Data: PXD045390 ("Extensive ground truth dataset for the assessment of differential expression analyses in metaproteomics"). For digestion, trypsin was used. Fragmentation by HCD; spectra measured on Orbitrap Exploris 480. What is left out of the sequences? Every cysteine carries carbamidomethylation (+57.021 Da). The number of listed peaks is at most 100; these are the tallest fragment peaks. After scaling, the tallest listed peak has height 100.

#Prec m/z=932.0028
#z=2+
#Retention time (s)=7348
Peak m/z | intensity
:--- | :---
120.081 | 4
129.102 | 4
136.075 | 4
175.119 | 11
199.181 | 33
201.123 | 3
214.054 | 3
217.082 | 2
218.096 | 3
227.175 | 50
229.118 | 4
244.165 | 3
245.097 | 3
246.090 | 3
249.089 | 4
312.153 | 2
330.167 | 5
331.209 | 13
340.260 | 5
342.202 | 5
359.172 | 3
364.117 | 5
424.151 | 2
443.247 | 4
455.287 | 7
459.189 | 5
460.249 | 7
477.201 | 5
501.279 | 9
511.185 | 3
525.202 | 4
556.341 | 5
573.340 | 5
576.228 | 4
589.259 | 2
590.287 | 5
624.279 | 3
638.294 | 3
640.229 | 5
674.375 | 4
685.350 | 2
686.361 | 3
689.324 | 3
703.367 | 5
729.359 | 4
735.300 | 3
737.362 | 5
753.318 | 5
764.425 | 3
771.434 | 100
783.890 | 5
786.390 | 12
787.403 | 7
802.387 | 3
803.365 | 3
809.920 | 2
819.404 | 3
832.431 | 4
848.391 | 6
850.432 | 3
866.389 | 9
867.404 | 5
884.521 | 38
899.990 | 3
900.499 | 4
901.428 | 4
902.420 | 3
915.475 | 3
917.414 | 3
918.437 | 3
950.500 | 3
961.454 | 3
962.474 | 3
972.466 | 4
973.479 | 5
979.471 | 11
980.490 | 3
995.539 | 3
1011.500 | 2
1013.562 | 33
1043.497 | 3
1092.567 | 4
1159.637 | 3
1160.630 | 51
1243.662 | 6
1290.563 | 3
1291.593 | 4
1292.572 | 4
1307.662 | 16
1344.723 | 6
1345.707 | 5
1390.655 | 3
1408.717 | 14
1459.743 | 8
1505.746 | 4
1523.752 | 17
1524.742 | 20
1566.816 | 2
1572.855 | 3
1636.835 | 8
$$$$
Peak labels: 120.08 is imm F; 175.12 is y1; 199.18 is a2; 201.12 is int LD-CO; 217.08 is int DT; 227.18 is b2; 229.12 is int LD; 249.09 is int TM(ox); 312.15 is int LDT-H2O; 330.17 is int LDT; 331.21 is y3; 340.26 is b3; 342.20 is int LLD; 364.12 is int DTM(ox); 424.15 is int M(ox)FE; 443.25 is int LLDT; 455.29 is b4; 460.25 is y4; 477.20 is int LDTM(ox); 511.19 is int DTM(ox)F; 525.20 is int TM(ox)FE; 556.34 is b5; 573.34 is y5; 674.38 is y6; 685.35 is b6-H2O; 703.37 is b6; 771.43 is y7; 809.92 is y14-H2O++; 832.43 is b7-H2O; 850.43 is b7; 884.52 is y8; 915.48 is b8-CH4SO; 961.45 is b8-H2O; 979.47 is b8; 995.54 is y9-H2O; 1013.56 is y9; 1092.57 is b9; 1160.63 is y10; 1243.66 is y11-CH4SO; 1307.66 is y11; 1344.72 is y12-CH4SO; 1408.72 is y12; 1459.74 is y13-CH4SO; 1505.75 is y13-H2O; 1523.75 is y13; 1636.84 is y14
Sequence: ILLDTM(ox)FELPTLEGVR - very high
Chemical formula: C84H139N19O26S
Calculated mass: 1861.9859 Da
Matched intensity: 70%
Bonds covered: 13 of 15
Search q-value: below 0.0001
Observed mass: 1861.991 Da
Residues the ladder does not order: G14-V15